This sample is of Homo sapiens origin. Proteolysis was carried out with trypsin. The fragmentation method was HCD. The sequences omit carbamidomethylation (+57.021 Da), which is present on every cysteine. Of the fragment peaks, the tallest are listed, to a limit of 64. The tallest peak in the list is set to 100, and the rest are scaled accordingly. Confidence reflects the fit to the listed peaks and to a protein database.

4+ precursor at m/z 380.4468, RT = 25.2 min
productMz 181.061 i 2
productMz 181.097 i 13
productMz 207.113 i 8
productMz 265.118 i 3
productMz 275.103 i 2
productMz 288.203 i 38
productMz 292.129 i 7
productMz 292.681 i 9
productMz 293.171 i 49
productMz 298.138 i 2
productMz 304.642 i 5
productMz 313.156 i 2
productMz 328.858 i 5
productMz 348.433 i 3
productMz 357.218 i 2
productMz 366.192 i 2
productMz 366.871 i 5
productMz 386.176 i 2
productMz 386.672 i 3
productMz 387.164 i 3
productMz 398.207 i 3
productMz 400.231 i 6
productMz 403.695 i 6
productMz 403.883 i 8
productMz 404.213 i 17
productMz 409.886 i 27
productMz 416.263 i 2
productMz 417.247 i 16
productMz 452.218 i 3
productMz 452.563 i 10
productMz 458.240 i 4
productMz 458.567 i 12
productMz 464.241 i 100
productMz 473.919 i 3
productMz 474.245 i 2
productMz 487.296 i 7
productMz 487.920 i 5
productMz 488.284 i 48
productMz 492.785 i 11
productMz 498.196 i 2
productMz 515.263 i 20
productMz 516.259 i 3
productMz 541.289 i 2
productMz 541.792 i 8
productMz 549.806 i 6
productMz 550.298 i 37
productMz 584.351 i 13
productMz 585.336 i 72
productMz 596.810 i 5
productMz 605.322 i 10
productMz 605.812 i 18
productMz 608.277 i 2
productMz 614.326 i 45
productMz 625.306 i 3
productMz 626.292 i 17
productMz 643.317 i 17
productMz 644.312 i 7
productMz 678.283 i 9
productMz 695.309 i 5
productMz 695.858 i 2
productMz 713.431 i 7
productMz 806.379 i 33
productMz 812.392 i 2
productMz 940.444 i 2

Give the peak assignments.
288.203 y2, 417.247 y3, 488.284 y4, 585.336 y5, 293.171 y5^2, 713.431 y6, 357.218 y6^2, 492.785 y8^2, 328.858 y8^3, 550.298 y9^2, 614.326 y10^2, 409.886 y10^3, 695.858 y11^2, 464.241 y11^3, 348.433 y11^4, 487.920 y12^3, 366.192 y12^4, 292.129 b3, 541.289 y9-H2O^2, 605.322 y10-H2O^2, 605.812 y10-NH3^2, 298.138 int. PAQ[Deamidated], 387.164 int. DRD, 400.231 int. RDK

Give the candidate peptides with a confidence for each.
{"GAYQDRDKPAQ[Deamidated]IR": 0.99}